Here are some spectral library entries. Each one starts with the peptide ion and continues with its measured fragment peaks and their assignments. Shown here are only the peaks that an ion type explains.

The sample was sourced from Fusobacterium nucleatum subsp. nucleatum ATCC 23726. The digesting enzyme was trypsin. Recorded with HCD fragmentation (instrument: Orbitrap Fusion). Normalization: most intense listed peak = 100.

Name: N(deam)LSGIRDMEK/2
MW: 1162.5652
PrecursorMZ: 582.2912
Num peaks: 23
129.102 42 y1-H2O
130.086 25 y1-NH3
147.113 36 y1
201.124 100 a2
229.119 17 b2
258.146 13 y2-H2O
276.157 4 y2
355.162 4 b4-H2O
390.171 7 y3-NH3
407.197 7 y3
468.236 11 y8²⁺
524.778 5 y9²⁺
642.361 4 b6
678.326 5 y5
757.387 11 b7
848.432 14 y7
860.433 6 a8
888.434 7 b8
917.453 5 y8-H2O
918.441 9 y8-NH3
935.465 49 y8
989.475 10 a9
1017.471 8 b9
How sure: 0.99

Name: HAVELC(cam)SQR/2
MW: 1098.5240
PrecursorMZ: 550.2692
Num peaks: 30
110.071 100 immonium H
112.087 4 immonium R-NH3
133.043 2 immonium C(cam)
143.118 3 int(AV-CO)
158.093 7 y1-NH3
171.113 3 int(AV)
175.119 32 y1
181.109 50 a2
201.124 2 int(VE-CO)
209.104 89 b2
216.098 3 int(SQ)
229.118 3 int(VE)
286.152 8 y2-NH3
290.162 25 b3-H2O
300.156 2 int(AVE)
303.178 2 y2
308.172 11 b3
373.184 5 y3-NH3
390.209 5 y3
409.219 2 a4
413.239 2 int(AVEL)
437.216 7 b4
533.213 5 y4-NH3
541.264 7 parent-H2O²⁺
663.326 28 y5
774.358 4 y6-H2O
792.368 36 y6
873.429 2 y7-H2O
891.436 91 y7
962.473 86 y8
How sure: 0.99

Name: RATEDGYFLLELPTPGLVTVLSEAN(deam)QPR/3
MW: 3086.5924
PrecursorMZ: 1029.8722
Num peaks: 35
175.119 28 y1
255.146 13 y2-NH3
268.166 86 int(PGL)
272.173 32 y2
287.136 12 b5²⁺
353.183 12 int(PTPG)
367.235 21 int(PGLV)
369.215 13 int(TPGL)
400.231 79 y3
470.713 15 b8²⁺
515.260 25 y4
527.255 14 b9²⁺
565.336 19 int(PTPGLV)
573.266 50 b5
586.297 36 y5
715.341 16 y6
793.350 37 b7
802.373 49 y7
915.457 54 y8
940.418 76 b8
1014.526 22 y9
1025.507 14 a9
1053.504 82 b9
1115.573 54 y10
1138.588 12 a10
1139.590 13 a10 isotope
1166.587 24 b10
1214.641 27 y11
1295.630 100 b11
1380.717 24 a12
1408.715 55 b12
1481.800 37 y14
1606.820 13 b14
1607.823 15 b14 isotope
1679.903 49 y16
How sure: 0.99

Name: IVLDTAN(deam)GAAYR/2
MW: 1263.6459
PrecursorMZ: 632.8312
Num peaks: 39
136.076 8 immonium Y
145.097 2 int(TA-CO)
155.082 2 int(TA-H2O)
158.093 20 y1-NH3
173.092 4 int(TA)
175.119 14 y1
185.165 100 a2
199.072 2 int(DT-H2O)
201.124 5 int(LD-CO)
207.113 2 int(AY-CO)
213.160 51 b2
217.082 4 int(DT)
229.119 10 int(LD)
235.108 2 int(AY)
244.093 6 int(AN(deam)G)
270.109 2 int(DTA-H2O)
288.120 2 int(DTA)
312.156 4 int(LDT-H2O)
315.131 10 int(AN(deam)GA)
321.156 5 y2-NH3
328.187 3 int(VLD)
330.167 5 int(LDT)
338.183 4 y2
392.193 3 y3-NH3
409.220 5 y3
461.208 2 y9-H2O²⁺
480.257 2 y4
520.253 1 y5-NH3
537.279 72 y5
652.307 25 y6
723.344 26 y7
806.382 2 y8-H2O
824.391 51 y8
921.408 7 y9-H2O
922.400 4 y9-NH3
939.418 49 y9
1034.491 7 y10-H2O
1052.502 79 y10
1151.569 10 y11
How sure: 0.99